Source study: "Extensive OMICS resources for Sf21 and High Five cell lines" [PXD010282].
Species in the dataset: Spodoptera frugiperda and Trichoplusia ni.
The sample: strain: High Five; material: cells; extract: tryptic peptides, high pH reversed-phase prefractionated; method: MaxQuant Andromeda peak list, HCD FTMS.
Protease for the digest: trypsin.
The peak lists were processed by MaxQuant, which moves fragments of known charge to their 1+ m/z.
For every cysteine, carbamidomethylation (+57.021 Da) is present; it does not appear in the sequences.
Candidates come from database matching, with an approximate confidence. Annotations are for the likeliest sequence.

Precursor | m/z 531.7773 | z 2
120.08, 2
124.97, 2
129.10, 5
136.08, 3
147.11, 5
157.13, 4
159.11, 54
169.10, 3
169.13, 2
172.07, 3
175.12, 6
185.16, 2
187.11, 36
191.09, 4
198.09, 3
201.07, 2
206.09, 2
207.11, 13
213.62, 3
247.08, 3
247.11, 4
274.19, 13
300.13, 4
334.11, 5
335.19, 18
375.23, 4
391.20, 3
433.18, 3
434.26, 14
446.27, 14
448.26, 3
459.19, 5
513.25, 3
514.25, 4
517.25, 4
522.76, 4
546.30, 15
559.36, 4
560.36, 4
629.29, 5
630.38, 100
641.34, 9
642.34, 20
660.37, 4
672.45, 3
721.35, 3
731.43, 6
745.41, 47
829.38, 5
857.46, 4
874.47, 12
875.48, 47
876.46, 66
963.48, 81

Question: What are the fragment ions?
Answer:
147.11: y(1)
335.19: y(3)
434.26: y(4)
630.38: y(6)
745.41: y(7)
876.46: y(8)
963.48: y(9)
187.11: b(2)
433.18: b(4)
629.29: b(6)
129.10: y(1)-H2O
169.10: b(2)-H2O
300.13: b(3)-H2O
159.11: a(2)
522.76: prec-H2O²⁺
247.08: internal MD
334.11: internal SMD

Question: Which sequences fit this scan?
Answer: VSMDPVVSTK
Estimated confidence: secure